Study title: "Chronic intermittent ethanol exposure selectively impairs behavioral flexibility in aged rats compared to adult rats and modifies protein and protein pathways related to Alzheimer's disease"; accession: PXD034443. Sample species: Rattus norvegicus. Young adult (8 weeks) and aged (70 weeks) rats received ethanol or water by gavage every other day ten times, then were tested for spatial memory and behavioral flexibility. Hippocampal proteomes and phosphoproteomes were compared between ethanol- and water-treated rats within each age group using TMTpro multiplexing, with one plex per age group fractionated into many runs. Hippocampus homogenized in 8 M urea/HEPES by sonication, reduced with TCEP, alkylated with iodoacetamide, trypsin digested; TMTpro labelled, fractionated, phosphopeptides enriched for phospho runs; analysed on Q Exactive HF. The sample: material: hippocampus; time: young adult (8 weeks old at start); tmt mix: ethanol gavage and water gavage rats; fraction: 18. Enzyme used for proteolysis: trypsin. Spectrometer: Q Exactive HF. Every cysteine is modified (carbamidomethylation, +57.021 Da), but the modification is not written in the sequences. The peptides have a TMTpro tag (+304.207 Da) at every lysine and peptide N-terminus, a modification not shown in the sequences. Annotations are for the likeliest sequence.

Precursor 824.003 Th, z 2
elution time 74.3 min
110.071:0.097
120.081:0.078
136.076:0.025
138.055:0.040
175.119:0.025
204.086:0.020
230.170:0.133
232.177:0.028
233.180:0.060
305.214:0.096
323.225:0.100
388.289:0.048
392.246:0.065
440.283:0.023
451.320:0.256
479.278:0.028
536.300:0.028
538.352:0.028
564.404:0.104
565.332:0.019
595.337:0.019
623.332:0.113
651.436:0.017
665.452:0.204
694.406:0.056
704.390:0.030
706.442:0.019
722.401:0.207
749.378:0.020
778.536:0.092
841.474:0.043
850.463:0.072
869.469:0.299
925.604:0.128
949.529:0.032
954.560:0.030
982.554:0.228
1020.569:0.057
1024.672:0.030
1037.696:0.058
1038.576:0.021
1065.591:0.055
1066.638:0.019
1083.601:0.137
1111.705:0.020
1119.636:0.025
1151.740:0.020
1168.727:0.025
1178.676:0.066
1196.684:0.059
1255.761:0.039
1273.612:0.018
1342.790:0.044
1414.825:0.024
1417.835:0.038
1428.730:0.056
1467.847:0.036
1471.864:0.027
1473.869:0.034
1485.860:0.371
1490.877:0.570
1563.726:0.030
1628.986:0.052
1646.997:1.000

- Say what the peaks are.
  - 1646.997: prec
- 869.469: b6
- 451.320: y1
- 982.554: b7
- 722.401: b5
- 665.452: y3
- 1083.601: b8
- 925.604: y5
- 623.332: b4
- 564.404: y2
- 305.214: intact tag
- 778.536: y4
- 120.081: immonium F
- 1178.676: b9-H2O
- 392.246: b1
- 1196.684: b9
- 694.406: a5
- 1065.591: b8-H2O
- 841.474: a6
- 1255.761: y9
- 954.560: a7
- 1024.672: y6
- 704.390: b5-H2O
- 479.278: b2
- 536.300: b3
- 1168.727: y8
- 1111.705: y7
- 595.337: a4

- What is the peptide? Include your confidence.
  SSGSVFITLK, probability 99%

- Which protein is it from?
  Signal recognition particle 14 kDa protein (Srp14, A0A8I5Y6U5), residues 22 to 31; number of other genes with the same peptide: 2.